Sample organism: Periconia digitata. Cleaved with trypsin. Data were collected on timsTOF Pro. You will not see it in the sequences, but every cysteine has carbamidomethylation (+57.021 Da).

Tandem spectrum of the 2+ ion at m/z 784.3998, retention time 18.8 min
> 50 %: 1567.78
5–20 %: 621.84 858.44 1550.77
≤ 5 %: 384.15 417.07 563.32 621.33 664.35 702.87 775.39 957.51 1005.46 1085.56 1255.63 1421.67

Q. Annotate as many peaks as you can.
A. 384.15 (b(3)), 563.32 (y(5)), 621.33 (y(12)(2+)), 664.35 (y(6)), 702.87 (y(13)(2+)), 775.39 (p-H2O(2+)), 858.44 (y(8)), 957.51 (y(9)), 1005.46 (b(9)), 1085.56 (y(10)), 1421.67 (b(13)), 1567.78 (p)

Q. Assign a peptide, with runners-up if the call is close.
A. YYGVQVGHTPGVYK (firm)

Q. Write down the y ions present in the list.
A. y5, y6, y8, y9, y10, y12 and y13.

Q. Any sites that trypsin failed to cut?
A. No site was missed.

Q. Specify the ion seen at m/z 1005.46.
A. m/z 1005.46, ion b(9), the first 9 residues (YYGVQVGHT), charge 1+.

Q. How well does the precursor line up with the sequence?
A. Calculated m/z: 784.3988; error: +1.3 ppm.